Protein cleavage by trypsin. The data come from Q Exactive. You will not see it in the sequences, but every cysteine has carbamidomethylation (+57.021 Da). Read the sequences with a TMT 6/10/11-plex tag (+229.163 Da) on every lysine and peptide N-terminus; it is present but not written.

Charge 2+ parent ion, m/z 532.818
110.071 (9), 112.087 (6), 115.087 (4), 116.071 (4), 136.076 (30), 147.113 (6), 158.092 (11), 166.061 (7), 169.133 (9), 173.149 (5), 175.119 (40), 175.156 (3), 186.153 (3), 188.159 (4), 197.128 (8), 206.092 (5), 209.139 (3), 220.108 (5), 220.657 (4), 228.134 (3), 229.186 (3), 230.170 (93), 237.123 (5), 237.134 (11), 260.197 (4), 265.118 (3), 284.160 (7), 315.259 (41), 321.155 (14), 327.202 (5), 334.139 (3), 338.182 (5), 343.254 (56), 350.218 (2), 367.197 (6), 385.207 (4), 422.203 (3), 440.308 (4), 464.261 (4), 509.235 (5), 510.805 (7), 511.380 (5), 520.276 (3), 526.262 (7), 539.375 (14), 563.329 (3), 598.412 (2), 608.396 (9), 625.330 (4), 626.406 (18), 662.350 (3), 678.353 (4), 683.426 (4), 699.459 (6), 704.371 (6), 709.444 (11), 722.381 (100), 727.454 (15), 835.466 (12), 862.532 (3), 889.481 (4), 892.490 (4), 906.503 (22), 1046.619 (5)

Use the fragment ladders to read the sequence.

The 2+ precursor at m/z 532.818 corresponds to a neutral mass of 1063.621 Da.

y series, reading in from the C-terminus, initial value water plus a proton (19.018):
y1 175.119: +156.101 = R
y2 338.182: +163.063 = Y
y4 526.262: +188.080 = a gap (could be G + M, or S + T, in either order)
y5 625.330: +99.068 = V
y6 722.381: +97.051 = P
Delta (MH+ - last y): 342.25 = L/I with the terminal +229.16

b ladder, read from the N-terminal end, beginning with a proton (1.007):
b1 343.254: +342.247 = L/I with the terminal +229.16
b2 440.308: +97.054 = P
b3 539.375: +99.067 = V
b4 626.406: +87.031 = S
b5 727.454: +101.048 = T
Spacing between the final b ion and MH+ minus water: 319.16 = a gap (could be R + Y, in either order)

The peptide in the match is LPVSTYR, at 1063.623 Da by calculation. The ladders do not distinguish L from I.

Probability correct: 99%
Annotation:
| m/z | ion |
|---|---|
| 722.381 | y6 |
| 230.170 | whole tag |
| 343.254 | b1 |
| 315.259 | a1 |
| 175.119 | y1 |
| 136.076 | Y immonium |
| 626.406 | b4 |
| 727.454 | b5 |
| 321.155 | y2-17 |
| 539.375 | b3 |
| 158.092 | y1-17 |
| 709.444 | b5-18 |
| 169.133 | int(PV-28) |
| 608.396 | b4-18 |
| 197.128 | int(PV) |
| 284.160 | int(PVS) |
| 526.262 | y4 |
| 704.371 | y6-18 |
| 112.087 | R-17 immonium |
| 699.459 | a5 |
| 509.235 | y4-17 |
| 338.182 | y2 |
| 511.380 | a3 |
| 237.123 | int(TY-28) |
| 625.330 | y5 |
| 440.308 | b2 |
| 385.207 | int(PVST) |
| 422.203 | y3-17 |
| 265.118 | int(TY) |
| 598.412 | a4 |